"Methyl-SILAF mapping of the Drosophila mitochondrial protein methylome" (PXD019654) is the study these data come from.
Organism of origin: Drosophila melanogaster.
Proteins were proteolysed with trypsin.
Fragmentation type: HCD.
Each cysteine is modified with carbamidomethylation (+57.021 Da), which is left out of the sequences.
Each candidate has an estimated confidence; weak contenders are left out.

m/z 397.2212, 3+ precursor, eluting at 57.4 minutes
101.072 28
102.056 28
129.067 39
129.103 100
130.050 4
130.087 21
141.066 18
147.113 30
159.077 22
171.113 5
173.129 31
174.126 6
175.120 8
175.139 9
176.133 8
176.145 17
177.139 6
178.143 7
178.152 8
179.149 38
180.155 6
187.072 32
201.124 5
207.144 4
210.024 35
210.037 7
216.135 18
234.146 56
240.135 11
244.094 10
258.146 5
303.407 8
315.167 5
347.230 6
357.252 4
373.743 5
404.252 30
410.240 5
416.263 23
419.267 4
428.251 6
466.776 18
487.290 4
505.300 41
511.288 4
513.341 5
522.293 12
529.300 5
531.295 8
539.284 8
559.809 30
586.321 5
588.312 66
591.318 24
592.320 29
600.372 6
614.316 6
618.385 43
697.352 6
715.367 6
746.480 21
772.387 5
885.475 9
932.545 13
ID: AGEGEKLTGLSK (very strong)
Theoretical neutral mass: 1188.6350 Da
Explained intensity: 54%
Bonds covered: 10 of 11
Protein: Neb-cGP, isoform A (Neb-cGP, Q9W2U8)
Organism: Drosophila melanogaster
Residues the ladder does not order: G4-E5
Annotation: 147.113 y(1)+ | 234.146 y(2)+ | 347.230 y(3)+ | 404.252 y(4)+ | 505.300 y(5)+ | 618.385 y(6)+ | 746.480 y(7)+ | 373.743 y(7)++ | 932.545 y(9)+ | 466.776 y(9)++ | 531.295 y(10)++ | 559.809 y(11)++ | 129.067 b(2)+ | 129.103 y(1)-H2O+ | 130.087 y(1)-NH3+ | 216.135 y(2)-H2O+ | 487.290 y(5)-H2O+ | 600.372 y(6)-H2O+ | 522.293 y(10)-H2O++ | 101.072 a(2)+ | 240.135 internal GLS-H2O | 244.094 internal GEG | 258.146 internal GLS | 315.167 internal GEK | 428.251 internal GEKL | 102.056 immonium E